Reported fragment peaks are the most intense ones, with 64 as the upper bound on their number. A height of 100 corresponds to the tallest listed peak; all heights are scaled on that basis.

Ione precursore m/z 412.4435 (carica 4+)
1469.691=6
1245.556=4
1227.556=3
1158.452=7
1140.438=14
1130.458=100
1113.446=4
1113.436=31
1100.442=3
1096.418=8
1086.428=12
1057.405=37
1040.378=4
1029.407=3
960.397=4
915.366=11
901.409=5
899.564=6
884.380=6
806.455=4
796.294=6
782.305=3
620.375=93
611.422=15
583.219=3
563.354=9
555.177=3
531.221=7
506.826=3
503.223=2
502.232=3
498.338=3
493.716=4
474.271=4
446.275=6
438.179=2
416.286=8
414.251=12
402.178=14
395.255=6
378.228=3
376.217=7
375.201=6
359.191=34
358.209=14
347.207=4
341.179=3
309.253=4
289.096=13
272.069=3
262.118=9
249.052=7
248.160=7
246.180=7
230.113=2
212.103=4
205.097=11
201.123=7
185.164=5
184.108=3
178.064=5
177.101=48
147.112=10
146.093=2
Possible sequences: unknown
Measured neutral mass: 1645.745 Da

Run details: Sample origin: Homo sapiens. Recorded for this sample: material: kidney glomeruli (laser-microdissected, FFPE biopsy); clinical group: membranous nephropathy. Proteolysis: trypsin. Instrument = Q Exactive.